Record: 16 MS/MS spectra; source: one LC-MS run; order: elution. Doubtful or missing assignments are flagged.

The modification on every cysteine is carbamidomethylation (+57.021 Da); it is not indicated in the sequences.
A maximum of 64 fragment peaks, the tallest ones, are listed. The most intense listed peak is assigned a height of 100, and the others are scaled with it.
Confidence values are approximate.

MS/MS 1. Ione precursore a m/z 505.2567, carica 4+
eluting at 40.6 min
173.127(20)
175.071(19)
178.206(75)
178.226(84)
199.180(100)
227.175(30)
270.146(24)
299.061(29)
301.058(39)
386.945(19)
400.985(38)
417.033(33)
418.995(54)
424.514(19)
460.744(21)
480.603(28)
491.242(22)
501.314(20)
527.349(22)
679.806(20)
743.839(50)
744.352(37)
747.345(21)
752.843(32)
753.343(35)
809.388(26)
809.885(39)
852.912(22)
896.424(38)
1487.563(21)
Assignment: IISSIEQK[GG]EENKGGEDK
How sure: 0.40
Alternative assignments: IISSIEQKEENK[GG]GGEDK (0.30); IISSIEQKEENKGGEDK[GG] (0.15)
Neutral mass: 2016.998 Da
Peak annotations, taking the likeliest candidate: y12^2 at 752.843, y13^2 at 809.388, y14^2 at 852.912, y15^2 at 896.424, b2 at 227.175, y11-NH3^2 at 679.806, y12-H2O^2 at 743.839, a2 at 199.180, y12^2 iso1 at 753.343, y13^2 iso1 at 809.885

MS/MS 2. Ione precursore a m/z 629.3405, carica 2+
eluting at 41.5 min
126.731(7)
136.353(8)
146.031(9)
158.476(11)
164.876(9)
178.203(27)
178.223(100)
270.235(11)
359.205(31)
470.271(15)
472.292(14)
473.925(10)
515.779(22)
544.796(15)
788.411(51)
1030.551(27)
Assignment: LNK[GG]CGVISPR
How sure: 0.90
Molecular formula: C52H92N18O16S
Mass error: +0.4 ppm
Neutral mass: 1256.666 Da
Stretches of unproven order: L1-N2, C4-V6, S8-R10
Peak annotations: y3 at 359.205, y4 at 472.292, y7 at 788.411, y8 at 1030.551, y8^2 at 515.779, b3 at 470.271

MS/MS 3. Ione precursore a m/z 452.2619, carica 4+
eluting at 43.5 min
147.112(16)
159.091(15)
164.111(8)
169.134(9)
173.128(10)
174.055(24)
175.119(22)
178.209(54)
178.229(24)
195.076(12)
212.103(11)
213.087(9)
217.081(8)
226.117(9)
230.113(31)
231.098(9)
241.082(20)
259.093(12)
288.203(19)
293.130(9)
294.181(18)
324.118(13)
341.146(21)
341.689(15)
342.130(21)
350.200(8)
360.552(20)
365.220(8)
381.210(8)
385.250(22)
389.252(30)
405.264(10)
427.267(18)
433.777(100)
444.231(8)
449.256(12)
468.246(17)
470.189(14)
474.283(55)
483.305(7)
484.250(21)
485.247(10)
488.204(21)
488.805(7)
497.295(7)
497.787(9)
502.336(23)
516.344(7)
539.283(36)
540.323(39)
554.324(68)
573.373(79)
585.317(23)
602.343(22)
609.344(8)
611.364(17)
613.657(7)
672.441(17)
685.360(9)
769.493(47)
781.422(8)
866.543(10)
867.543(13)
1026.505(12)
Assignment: K[GG]QKQNRPIPQWIR
How sure: 0.90
Alternative assignments: KQK[GG]QNRPIPQWIR (0.05)
Molecular formula: C80H132N28O20
Mass error: +0.7 ppm
Neutral mass: 1805.018 Da
Stretches of unproven order: K1-R6
Peak annotations, taking the likeliest candidate: y1 at 175.119, y2 at 288.203, y3 at 474.283, y4 at 602.343, y5^2 at 350.200, b6^2 at 449.256, b7^2 at 497.787, b8^2 at 554.324, y4-NH3 at 585.317, y5-NH3^2 at 341.689, b4-H2O at 609.344, imm W at 159.091

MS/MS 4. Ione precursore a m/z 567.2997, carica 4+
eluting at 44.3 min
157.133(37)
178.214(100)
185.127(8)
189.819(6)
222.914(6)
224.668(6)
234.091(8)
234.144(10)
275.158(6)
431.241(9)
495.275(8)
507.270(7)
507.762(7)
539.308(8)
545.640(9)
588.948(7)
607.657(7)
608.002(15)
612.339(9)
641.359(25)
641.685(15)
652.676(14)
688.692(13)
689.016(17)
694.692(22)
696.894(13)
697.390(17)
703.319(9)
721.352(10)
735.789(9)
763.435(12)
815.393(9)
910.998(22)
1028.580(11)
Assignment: ALCTGEK[GG]GIGHTTGKPLHFK
How sure: 0.85
Molecular formula: C99H160N30O29S
Mass error: +0.4 ppm
Neutral mass: 2265.170 Da
Stretches of unproven order: A1-L2, C3-T4, G5-E6, G8-H11, T12-L17, H18-K20
Peak annotations: y3 at 431.241, y9 at 1028.580, y13^2 at 696.894, y14^3 at 545.640, y16^2 at 910.998, y16^3 at 607.657, y18^3 at 694.692, b2 at 185.127, a2 at 157.133, y13^2 iso1 at 697.390

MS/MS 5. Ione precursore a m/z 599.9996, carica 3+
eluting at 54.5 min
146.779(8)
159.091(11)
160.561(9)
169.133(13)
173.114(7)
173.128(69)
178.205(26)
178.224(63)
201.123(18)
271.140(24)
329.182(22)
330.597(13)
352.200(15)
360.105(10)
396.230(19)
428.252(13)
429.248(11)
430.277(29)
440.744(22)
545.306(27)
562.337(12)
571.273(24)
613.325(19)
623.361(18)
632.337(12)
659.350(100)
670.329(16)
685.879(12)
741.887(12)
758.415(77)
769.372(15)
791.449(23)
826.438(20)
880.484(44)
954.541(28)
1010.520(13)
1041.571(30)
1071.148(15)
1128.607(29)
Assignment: SLQVK[GG]SSPVVNDGVVR
How sure: 0.99
Molecular formula: C76H132N24O26
Mass error: +1.4 ppm
Neutral mass: 1796.977 Da
Stretches of unproven order: S1-L2, G13-R16
Peak annotations: y4 at 430.277, y5 at 545.306, y6 at 659.350, y7 at 758.415, y8^2 at 429.248, y9 at 954.541, y10 at 1041.571, y11 at 1128.607, y12^2 at 685.879, b2 at 201.123, b3 at 329.182, b4 at 428.252, b7-H2O at 826.438, a2 at 173.128

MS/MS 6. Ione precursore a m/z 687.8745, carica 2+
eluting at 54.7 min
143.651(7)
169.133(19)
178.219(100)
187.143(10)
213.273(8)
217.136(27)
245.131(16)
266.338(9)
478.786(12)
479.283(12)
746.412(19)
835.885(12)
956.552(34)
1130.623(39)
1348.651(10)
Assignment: IMSSPLSK[GG]ELR
How sure: 0.90
Molecular formula: C58H103N17O19S
Mass error: +0.6 ppm
Neutral mass: 1373.734 Da
Stretches of unproven order: I1-M2, P5-L6, S7-R11
Peak annotations: y5 at 746.412, y7 at 956.552, y7^2 at 478.786, y9 at 1130.623, b2 at 245.131, a2 at 217.136, y7^2 iso1 at 479.283

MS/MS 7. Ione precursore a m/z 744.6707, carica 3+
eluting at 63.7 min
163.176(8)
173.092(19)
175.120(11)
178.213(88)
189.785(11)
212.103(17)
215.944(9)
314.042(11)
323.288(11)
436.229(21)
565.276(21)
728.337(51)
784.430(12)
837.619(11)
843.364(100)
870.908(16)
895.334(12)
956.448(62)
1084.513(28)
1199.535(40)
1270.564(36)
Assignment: ATGFDGGNK[GG]ADQLDYENFR
How sure: 0.99
Molecular formula: C95H138N28O35
Mass error: +1.0 ppm
Neutral mass: 2230.990 Da
Stretches of unproven order: A1-T2, G3-D5, G6-K9, N17-F18
Peak annotations: y1 at 175.120, y3 at 436.229, y4 at 565.276, y5 at 728.337, y6 at 843.364, y7 at 956.448, y8 at 1084.513, y9 at 1199.535, y10 at 1270.564, y14^2 at 870.908, b2 at 173.092, b3-H2O at 212.103

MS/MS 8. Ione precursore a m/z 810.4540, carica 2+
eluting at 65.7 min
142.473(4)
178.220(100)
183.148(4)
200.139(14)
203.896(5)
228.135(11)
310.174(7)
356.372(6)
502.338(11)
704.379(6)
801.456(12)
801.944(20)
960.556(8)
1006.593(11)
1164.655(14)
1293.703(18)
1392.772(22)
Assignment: QVVESAYEVIK[GG]LK
How sure: 0.80
Alternative assignments: QVVESAYEVIKLK[GG] (0.10)
Neutral mass: 1618.893 Da
Peak annotations, taking the likeliest candidate: y3 at 502.338, y7 at 1006.593, y9 at 1164.655, y10 at 1293.703, y11 at 1392.772, b2 at 228.135, b3-NH3 at 310.174, a2 at 200.139, p-H2O^2 at 801.456, p-NH3^2 at 801.944

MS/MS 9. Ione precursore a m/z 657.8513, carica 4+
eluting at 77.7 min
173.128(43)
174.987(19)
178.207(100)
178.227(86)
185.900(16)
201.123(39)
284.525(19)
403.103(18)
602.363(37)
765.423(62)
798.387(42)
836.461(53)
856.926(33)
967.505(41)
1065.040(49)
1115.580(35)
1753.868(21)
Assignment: ISTVVSSK[GG]EVNKFQMAYSNLLR
How sure: 0.45
Alternative assignments: ISTVVSSKEVNK[GG]FQMAYSNLLR (0.45)
Neutral mass: 2627.376 Da
Peak annotations, taking the likeliest candidate: y5 at 602.363, y6 at 765.423, y7 at 836.461, y8 at 967.505, y17^2 at 1065.040, b2 at 201.123, a2 at 173.128

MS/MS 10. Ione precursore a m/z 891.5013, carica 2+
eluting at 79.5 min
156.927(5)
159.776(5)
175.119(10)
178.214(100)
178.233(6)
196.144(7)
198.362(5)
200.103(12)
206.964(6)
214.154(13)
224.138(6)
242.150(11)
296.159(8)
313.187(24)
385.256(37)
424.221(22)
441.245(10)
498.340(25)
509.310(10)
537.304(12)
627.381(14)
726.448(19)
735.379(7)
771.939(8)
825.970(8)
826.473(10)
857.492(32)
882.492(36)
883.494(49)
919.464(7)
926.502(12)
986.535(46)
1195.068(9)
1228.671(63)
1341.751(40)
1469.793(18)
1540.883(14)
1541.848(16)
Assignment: QLAQIK[GG]EMVELPLR
How sure: 0.99
Molecular formula: C78H136N22O23S
Mass error: +0.6 ppm
Neutral mass: 1780.988 Da
Stretches of unproven order: Q1-L2, P12-L13
Peak annotations: y1 at 175.119, y3 at 385.256, y4 at 498.340, y5 at 627.381, y6 at 726.448, y7 at 857.492, y8 at 986.535, y9 at 1228.671, y10 at 1341.751, b2 at 242.150, b3 at 313.187, b4 at 441.245, b2-H2O at 224.138, b3-NH3 at 296.159, b4-NH3 at 424.221, b5-NH3 at 537.304, a2 at 214.154, p-H2O^2 at 882.492, int. AQ at 200.103

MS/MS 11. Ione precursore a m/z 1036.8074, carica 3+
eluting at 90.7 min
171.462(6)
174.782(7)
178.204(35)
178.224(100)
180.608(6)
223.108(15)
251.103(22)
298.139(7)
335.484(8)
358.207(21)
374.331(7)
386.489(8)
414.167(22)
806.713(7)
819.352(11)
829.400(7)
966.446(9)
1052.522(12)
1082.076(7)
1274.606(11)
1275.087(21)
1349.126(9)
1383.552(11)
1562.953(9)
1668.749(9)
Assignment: SYYFPVK[GG]NVIDGDLCEQFNSMEPNK
How sure: 0.90
Molecular formula: C137H202N34O45S2
Mass error: -0.0 ppm
Neutral mass: 3107.400 Da
Stretches of unproven order: S1-Y2, P5-L14, C15-Q17, N19-E22, P23-K25
Peak annotations: y3 at 358.207, y7 at 819.352, y8 at 966.446, y11 at 1383.552, y21^2 at 1274.606, b2 at 251.103, b3 at 414.167, a2 at 223.108

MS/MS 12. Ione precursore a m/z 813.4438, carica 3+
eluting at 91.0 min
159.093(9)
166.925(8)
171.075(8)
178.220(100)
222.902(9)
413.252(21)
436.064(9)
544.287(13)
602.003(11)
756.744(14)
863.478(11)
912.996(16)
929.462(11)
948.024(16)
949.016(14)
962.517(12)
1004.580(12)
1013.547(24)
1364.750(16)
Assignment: GLK[GG]MAVTFIGNSTAIQELFKR
How sure: 0.60
Neutral mass: 2437.310 Da
Peak annotations: y8 at 1004.580, y17^2 at 948.024, y18^2 at 1013.547, y19^3 at 756.744, b3 at 413.252, b4 at 544.287, b8 at 962.517

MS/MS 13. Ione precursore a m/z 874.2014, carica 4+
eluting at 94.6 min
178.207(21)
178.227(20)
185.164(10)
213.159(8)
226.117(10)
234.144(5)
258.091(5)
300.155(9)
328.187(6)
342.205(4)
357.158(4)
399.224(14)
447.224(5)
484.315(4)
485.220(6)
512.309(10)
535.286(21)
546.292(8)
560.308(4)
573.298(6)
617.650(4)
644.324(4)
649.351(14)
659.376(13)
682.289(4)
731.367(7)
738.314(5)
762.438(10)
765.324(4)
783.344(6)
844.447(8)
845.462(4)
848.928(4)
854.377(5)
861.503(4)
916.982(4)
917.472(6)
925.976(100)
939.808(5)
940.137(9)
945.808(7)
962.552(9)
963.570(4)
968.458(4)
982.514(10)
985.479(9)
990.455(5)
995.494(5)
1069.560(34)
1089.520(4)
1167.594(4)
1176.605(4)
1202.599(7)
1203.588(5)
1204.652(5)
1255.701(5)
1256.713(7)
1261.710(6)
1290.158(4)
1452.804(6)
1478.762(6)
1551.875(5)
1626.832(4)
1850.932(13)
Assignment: VLDALFPCVQGGTTAIPGAFGCGK[GG]TVISQSLSK
How sure: 0.90
Molecular formula: C153H249N41O48S2
Mass error: +0.6 ppm
Neutral mass: 3492.776 Da
Stretches of unproven order: V1-L2, P7-A15, P17-F20, G21-C22, G23-K24, S28-L31, S32-K33
Peak annotations: y2 at 234.144, y6 at 649.351, y7 at 762.438, y8 at 861.503, y9 at 962.552, y11 at 1261.710, y13 at 1478.762, y17 at 1850.932, y17^2 at 925.976, y17^3 at 617.650, y18^2 at 982.514, y27^3 at 945.808, b2 at 213.159, b3 at 328.187, b4 at 399.224, b5 at 512.309, b6 at 659.376, y13-NH3^2 at 731.367, y23-NH3^2 at 1167.594, b16-NH3 at 1626.832, a2 at 185.164, a5 at 484.315, int. PGA at 226.117, int. PC at 258.091, int. LDA at 300.155, int. PCV at 357.158, int. DALF at 447.224, int. PCVQ at 485.220

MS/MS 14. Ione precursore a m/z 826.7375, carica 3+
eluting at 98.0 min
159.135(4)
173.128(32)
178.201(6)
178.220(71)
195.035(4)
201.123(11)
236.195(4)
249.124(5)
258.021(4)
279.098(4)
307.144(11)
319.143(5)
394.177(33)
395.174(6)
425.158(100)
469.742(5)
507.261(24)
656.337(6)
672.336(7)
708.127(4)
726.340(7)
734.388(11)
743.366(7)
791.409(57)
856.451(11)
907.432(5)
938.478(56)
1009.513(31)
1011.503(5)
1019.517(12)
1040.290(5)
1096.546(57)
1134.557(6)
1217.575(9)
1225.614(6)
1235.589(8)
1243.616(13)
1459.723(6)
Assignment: SIDNK[GG]ALYDTFSAFGNILSCK
How sure: 0.99
Molecular formula: C109H168N28O36S
Mass error: +0.4 ppm
Neutral mass: 2477.191 Da
Stretches of unproven order: S1-I2, D3-K5, D9-T10, N16-I17, C20-K21
Peak annotations: y2 at 307.144, y3 at 394.177, y4 at 507.261, y6 at 734.388, y7 at 791.409, y8 at 938.478, y8^2 at 469.742, y9 at 1009.513, y10 at 1096.546, y11 at 1243.616, b2 at 201.123, b5 at 672.336, b6 at 743.366, b7 at 856.451, b8 at 1019.517, b10 at 1235.589, y11-H2O at 1225.614, b6-NH3 at 726.340, b10-H2O at 1217.575, a2 at 173.128, int. TF at 249.124, int. YD at 279.098, int. FGN at 319.143

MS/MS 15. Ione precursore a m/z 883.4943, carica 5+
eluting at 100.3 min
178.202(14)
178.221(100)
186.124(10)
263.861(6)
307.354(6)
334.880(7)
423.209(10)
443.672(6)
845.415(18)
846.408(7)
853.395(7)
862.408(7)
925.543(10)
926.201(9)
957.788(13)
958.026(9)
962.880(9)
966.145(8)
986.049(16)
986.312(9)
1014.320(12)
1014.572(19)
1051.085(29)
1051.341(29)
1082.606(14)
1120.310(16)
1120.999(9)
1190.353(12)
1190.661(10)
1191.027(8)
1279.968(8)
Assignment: NVFIIGATNRPDIIDPAILRPGRLDQLIYIPLPDEK[GG]SR
How sure: 0.60
Neutral mass: 4412.435 Da
Peak annotations: y6 at 845.415, y6^2 at 423.209, y19^2 at 1190.661, y23^3 at 925.543, b29^3 at 1082.606, b30^3 at 1120.310, b32^3 at 1190.353, a2 at 186.124

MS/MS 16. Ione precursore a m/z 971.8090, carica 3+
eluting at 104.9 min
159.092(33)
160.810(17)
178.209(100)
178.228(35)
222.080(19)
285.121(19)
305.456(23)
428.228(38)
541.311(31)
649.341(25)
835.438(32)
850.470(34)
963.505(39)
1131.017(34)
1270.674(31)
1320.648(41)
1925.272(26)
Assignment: GALWILGEYCSTK[GG]EDIQSVMTEIR
How sure: 0.90
Molecular formula: C126H201N33O42S2
Mass error: +0.1 ppm
Neutral mass: 2912.405 Da
Stretches of unproven order: G1-W4, L6-K13, E14-I16, S18-V19, M20-R24
Peak annotations: y5 at 649.341, y7 at 835.438, y8 at 963.505, y11 at 1320.648, b4 at 428.228, b5 at 541.311, imm W at 159.092

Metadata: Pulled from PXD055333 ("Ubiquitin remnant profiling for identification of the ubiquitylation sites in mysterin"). The sample derives from Homo sapiens. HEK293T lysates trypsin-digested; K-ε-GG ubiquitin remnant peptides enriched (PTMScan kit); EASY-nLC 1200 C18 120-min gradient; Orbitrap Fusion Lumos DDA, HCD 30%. Digested with trypsin. MS instrument: Orbitrap Fusion Lumos | fragmentation: HCD.